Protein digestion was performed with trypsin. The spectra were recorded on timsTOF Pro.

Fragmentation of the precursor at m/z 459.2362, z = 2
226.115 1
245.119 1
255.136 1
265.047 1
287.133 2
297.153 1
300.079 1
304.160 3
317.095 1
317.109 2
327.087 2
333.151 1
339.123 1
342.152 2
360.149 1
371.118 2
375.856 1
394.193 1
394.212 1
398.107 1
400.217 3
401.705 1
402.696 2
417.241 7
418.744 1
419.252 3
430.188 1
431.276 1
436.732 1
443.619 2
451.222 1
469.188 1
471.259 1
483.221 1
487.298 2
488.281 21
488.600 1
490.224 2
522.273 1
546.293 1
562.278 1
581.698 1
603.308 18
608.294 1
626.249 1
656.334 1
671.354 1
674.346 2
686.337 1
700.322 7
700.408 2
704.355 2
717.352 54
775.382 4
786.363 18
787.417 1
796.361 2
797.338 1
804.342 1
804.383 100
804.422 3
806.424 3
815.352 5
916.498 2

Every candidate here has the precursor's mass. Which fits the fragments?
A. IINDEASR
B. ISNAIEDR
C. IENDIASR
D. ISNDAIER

D.

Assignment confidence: confident
Annotated peaks: 287.133 = y2-NH3+; 297.153 = b3-H2O+; 304.160 = y2+; 317.109 = int(SND); 400.217 = y3-NH3+; 402.696 = y7++; 417.241 = y3+; 430.188 = b4+; 471.259 = y4-NH3+; 483.221 = b5-H2O+; 488.281 = y4+; 603.308 = y5+; 700.322 = y6-NH3+; 717.352 = y6+; 804.383 = y7+